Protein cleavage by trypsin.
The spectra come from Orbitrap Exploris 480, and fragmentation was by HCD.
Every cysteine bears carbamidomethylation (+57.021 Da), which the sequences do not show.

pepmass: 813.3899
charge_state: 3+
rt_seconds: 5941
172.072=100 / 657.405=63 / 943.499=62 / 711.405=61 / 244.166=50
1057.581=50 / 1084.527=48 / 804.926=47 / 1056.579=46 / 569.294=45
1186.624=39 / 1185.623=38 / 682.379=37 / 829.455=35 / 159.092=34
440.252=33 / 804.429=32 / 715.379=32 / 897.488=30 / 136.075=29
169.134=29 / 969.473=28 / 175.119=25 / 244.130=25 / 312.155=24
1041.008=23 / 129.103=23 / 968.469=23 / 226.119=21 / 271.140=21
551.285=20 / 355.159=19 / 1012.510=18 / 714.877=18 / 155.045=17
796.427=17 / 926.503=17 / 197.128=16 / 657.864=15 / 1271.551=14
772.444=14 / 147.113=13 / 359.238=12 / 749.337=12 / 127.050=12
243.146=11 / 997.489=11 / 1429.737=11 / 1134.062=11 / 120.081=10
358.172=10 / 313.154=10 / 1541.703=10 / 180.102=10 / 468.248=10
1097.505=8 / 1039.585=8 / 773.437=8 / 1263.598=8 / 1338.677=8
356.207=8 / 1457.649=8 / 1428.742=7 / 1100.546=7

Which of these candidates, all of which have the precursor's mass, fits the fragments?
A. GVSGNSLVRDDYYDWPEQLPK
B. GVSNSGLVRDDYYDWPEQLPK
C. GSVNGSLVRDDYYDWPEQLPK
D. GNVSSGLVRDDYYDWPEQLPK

D. Matches (b and y ions) = 10 for A, 13 for B, 12 for C and 16 for D.

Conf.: almost certain, 99%
Ion assignments: y1 at 147.113 | y2 at 244.166 | y6 at 711.405 | y6 2+ at 356.207 | y7 at 897.488 | y8 at 1012.510 | y16 2+ at 997.489 | y17 2+ at 1041.008 | y18 2+ at 1084.527 | y19 2+ at 1134.062 | b2 at 172.072 | b3 at 271.140 | b4 at 358.172 | b11 at 1100.546 | b12 at 1263.598 | b14 at 1541.703 | y1-H2O at 129.103 | b2-NH3 at 155.045 | b10-NH3 at 968.469 | a3 at 243.146 | int. PEQ at 355.159 | int. PEQL at 468.248 | immonium Y at 136.075 | immonium W at 159.092 | b10-NH3 isotope at 969.473